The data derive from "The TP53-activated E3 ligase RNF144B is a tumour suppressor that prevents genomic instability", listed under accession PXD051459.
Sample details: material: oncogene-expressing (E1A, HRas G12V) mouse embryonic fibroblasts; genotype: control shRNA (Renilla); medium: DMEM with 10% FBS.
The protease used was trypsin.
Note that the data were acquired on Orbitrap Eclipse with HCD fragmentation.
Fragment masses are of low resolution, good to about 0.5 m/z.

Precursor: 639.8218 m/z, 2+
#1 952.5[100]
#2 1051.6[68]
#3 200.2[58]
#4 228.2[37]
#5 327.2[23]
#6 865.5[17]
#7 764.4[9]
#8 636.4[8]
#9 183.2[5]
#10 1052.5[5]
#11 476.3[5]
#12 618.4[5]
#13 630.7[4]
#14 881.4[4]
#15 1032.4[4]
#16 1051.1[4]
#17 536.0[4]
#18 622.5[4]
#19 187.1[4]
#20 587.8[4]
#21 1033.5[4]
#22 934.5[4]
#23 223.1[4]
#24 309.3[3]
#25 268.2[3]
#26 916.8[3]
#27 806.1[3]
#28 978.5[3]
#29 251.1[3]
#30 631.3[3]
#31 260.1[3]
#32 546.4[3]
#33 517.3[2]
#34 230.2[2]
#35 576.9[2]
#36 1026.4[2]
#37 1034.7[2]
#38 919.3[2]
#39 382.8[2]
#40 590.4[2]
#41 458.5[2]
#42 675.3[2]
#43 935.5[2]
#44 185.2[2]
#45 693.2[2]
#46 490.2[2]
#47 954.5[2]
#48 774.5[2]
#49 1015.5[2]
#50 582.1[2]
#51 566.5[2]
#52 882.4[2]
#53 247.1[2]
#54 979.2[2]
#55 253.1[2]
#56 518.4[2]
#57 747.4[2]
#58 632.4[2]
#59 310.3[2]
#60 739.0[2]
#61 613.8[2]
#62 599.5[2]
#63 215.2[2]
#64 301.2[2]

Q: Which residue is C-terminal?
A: It is lysine (K).

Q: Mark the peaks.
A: 476.3 y4, 636.4 y5, 764.4 y6, 382.8 y6^2, 865.5 y7, 952.5 y8, 1051.6 y9, 228.2 b2, 327.2 b3, 618.4 y5-18, 934.5 y8-18, 309.3 b3-18, 200.2 a2, 1052.5 y9 isotope

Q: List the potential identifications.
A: NLVSTQC[Carbamidomethyl]SELK, probability 99%